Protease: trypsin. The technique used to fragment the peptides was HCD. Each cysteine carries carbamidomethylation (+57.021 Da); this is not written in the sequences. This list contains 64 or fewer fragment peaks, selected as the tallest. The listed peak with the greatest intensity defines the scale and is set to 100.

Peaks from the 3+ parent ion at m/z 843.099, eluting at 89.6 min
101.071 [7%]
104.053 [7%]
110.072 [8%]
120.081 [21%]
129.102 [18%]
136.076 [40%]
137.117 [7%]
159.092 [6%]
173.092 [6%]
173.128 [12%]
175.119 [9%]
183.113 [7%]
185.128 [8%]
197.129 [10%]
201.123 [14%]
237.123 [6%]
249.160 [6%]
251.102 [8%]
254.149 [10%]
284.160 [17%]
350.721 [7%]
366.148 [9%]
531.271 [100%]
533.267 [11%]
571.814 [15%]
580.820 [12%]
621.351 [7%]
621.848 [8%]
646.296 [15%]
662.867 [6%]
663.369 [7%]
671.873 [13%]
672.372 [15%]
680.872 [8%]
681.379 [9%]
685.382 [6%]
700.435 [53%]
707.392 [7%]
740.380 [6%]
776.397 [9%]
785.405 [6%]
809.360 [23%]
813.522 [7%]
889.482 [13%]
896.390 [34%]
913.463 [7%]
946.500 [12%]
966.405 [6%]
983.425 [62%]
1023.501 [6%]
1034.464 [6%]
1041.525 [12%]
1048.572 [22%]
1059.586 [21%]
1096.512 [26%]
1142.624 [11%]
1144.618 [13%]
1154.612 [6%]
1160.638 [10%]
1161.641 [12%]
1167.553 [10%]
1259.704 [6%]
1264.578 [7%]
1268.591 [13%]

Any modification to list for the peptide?
Nope.

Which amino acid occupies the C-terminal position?
The residue is arginine (R).

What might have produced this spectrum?
  KFLDSNALGLTVTALSSYDPQMR (near certain, 99%)

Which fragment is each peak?
101.071 = Imm-Q | 104.053 = Imm-M | 120.081 = Imm-F | 136.076 = Imm-Y | 173.092 = int(TA) | 173.128 = int(TV-CO) | 175.119 = y1 | 183.113 = int(TV-H2O) | 185.128 = int(AL) | 201.123 = int(TV) | 251.102 = int(SY) | 531.271 = y4 | 571.814 = b11-H2O++ | 580.820 = b11++ | 621.351 = b12-H2O++ | 621.848 = b12-NH3++ | 646.296 = y5 | 671.873 = b13-H2O++ | 672.372 = b13-NH3++ | 680.872 = b13++ | 681.379 = b13++ iso1 | 707.392 = b14-H2O++ | 776.397 = b7 | 809.360 = y6 | 889.482 = b8 | 896.390 = y7 | 946.500 = b9 | 966.405 = y8-NH3 | 983.425 = y8 | 1059.586 = b10 | 1096.512 = y9 | 1142.624 = b11-H2O | 1160.638 = b11 | 1161.641 = b11 iso1 | 1167.553 = y10 | 1259.704 = b12 | 1268.591 = y11

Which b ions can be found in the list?
b7, b8, b9, b10, b11, b12 and b13.

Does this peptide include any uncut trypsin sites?
1, on the C-terminal side of K1.